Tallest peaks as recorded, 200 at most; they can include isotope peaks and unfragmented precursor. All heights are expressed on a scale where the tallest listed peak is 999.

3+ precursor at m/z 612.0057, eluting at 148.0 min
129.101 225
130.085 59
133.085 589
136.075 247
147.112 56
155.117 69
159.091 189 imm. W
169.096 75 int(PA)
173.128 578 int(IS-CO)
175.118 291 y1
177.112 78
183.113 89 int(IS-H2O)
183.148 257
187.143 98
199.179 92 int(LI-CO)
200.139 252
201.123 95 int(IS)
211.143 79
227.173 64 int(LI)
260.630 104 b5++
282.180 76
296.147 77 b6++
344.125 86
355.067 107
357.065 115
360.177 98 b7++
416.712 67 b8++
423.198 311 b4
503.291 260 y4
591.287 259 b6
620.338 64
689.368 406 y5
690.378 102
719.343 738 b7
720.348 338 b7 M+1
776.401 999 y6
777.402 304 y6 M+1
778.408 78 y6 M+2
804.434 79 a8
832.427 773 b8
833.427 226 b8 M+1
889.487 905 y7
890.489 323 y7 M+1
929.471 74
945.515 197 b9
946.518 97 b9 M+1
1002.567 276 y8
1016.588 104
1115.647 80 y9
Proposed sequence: HGVEPAQLIISWSIQR
P(correct): 99%
Modifications: none
Precursor mass error: +3.0 ppm
Cleavages seen: 10 of 15
Source protein: Aldehyde reductase YPR1 (YPR1, Q12458)
Residues: 242-257
Measured neutral mass: 1832.995 Da

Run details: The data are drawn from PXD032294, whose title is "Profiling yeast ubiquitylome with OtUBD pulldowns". This sample is of Saccharomyces cerevisiae origin. Experimental condition: material: whole cell lysate, affinity pulldown eluate; medium: YPD; time: mid-exponential phase. Protein digestion was performed with trypsin. MS/MS acquired on Q Exactive.